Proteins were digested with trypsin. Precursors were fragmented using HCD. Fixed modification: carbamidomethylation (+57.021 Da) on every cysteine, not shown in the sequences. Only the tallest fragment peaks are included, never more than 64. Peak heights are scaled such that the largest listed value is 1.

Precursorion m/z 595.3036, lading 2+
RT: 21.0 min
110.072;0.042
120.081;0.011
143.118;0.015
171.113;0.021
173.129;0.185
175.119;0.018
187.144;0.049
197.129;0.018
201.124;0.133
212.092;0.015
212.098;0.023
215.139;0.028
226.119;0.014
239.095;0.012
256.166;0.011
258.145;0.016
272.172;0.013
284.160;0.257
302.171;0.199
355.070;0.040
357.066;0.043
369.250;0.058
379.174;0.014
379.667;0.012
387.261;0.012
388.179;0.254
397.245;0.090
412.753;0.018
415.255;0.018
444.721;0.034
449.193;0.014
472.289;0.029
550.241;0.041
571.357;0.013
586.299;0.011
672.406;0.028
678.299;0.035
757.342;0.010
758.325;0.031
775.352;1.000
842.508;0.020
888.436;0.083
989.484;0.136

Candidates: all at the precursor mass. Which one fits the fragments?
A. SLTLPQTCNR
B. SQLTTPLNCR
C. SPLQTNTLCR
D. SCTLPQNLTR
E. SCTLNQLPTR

Answer: A
Ion matches (b and y): 12 for A, 2 for B, 1 for C, 1 for D and 1 for E.

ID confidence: secure, 99%
Ions assigned:
ion	m/z
y(6)	775.352
b(3)-H2O	284.160
y(6)++	388.179
b(3)	302.171
a(2)	173.129
y(8)	989.484
b(2)	201.124
b(4)-H2O	397.245
y(7)	888.436
internal LT-CO	187.144
y(4)	550.241
y(5)	678.299
y(7)++	444.721
y(6)-NH3	758.325
internal LT	215.139
b(4)	415.255
y(1)	175.119
internal LT-H2O	197.129
y(3)	449.193
internal PQ	226.119
y(6)-H2O++	379.174
a(4)	387.261
y(6)-NH3++	379.667
precursor-H2O++	586.299
y(6)-H2O	757.342